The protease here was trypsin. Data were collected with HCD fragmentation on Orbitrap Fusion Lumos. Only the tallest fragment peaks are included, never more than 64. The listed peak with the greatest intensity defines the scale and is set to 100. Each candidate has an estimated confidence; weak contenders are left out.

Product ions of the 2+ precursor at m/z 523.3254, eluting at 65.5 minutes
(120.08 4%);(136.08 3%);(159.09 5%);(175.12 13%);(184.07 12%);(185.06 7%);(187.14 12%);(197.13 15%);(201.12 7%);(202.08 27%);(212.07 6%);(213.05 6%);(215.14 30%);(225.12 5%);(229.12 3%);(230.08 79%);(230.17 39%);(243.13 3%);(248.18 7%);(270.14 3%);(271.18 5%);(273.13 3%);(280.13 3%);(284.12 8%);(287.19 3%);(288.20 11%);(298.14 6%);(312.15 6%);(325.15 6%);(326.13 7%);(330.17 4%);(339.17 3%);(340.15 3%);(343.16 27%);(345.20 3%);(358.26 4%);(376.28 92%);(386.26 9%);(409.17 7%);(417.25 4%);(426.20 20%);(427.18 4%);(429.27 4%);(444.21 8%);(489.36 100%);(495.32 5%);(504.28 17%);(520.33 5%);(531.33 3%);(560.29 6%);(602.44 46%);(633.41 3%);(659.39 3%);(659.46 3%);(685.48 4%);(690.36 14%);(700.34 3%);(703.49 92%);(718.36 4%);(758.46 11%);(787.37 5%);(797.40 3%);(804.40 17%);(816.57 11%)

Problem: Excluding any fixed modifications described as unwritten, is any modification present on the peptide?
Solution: Yes, this peptide carries a TMT 6/10/11-plex tag on K7.

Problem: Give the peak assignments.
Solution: 376.28 = y1; 489.36 = y2; 602.44 = y3; 703.49 = y4; 816.57 = y5; 230.08 = b2; 343.16 = b3; 444.21 = b4; 358.26 = y1-H2O; 685.48 = y4-H2O; 212.07 = b2-H2O; 213.05 = b2-NH3; 325.15 = b3-H2O; 326.13 = b3-NH3; 426.20 = b4-H2O; 427.18 = b4-NH3; 202.08 = a2; 187.14 = internal IT-CO; 197.13 = internal IT-H2O; 201.12 = internal DI-CO; 215.14 = internal IT; 229.12 = internal DI; 312.15 = internal DIT-H2O; 330.17 = internal DIT; 230.17 = tag ion

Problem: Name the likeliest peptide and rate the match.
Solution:
1) NDITLLK(+229.16)	95%

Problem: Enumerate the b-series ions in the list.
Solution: b2, b3 and b4.

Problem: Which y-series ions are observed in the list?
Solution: y1, y2, y3, y4 and y5.